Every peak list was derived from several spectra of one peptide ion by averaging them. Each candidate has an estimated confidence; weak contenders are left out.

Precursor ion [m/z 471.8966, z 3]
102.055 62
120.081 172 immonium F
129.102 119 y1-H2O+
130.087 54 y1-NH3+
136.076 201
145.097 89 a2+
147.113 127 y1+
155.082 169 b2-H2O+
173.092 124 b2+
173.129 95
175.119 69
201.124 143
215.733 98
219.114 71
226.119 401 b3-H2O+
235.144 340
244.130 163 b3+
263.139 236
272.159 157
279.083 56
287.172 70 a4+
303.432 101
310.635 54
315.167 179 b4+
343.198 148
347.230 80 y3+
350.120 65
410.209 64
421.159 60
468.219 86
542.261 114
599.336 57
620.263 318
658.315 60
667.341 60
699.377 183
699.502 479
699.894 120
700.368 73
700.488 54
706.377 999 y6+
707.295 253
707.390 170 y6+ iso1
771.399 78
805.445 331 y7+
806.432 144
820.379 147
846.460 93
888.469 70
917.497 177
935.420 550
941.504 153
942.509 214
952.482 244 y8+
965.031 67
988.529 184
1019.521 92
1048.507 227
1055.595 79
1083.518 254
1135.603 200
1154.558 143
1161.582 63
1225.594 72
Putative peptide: ATAAM[Oxidation]M[Oxidation]VPFDSIK
How sure: 99%
Elemental formula: C61H100N14O20S2
Monoisotopic mass: 1412.6680 Da
Explained intensity: 34%
Bond coverage: 8 of 12
Organism: Escherichia coli
Order taken from the database: A1-T2, P8-D10, S11-I12

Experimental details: This one is from Escherichia coli. Frag. method: HCD.